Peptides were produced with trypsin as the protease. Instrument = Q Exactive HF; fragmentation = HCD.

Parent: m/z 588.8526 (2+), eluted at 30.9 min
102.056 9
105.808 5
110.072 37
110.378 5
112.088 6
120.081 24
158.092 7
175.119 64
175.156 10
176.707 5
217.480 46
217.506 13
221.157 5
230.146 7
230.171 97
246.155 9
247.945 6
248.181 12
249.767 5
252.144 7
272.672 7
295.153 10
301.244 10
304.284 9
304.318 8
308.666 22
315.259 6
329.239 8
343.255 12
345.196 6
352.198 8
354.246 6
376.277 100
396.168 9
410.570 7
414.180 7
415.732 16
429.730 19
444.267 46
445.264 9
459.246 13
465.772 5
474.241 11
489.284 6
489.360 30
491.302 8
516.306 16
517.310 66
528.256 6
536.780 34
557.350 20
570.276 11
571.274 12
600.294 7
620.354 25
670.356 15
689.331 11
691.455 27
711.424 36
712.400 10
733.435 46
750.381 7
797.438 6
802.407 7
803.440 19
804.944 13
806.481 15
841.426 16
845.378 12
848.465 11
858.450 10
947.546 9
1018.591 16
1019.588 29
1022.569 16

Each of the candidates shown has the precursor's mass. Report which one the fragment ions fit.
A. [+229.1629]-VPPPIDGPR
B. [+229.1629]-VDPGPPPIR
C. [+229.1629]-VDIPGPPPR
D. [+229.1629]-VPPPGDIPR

C
How many b and y ions does each candidate match? 3 for A, 5 for B, 8 for C and 3 for D.

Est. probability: 0.98
Peak annotations:
* 112.088 = R-17 immonium
* 158.092 = y1-17
* 175.119 = y1
* 230.171 = cleaved tag
* 301.244 = a1
* 329.239 = b1
* 352.198 = y3-17
* 415.732 = y8-18^2
* 444.267 = b2
* 557.350 = b3
* 620.354 = y6
* 711.424 = b5
* 733.435 = y7
* 848.465 = y8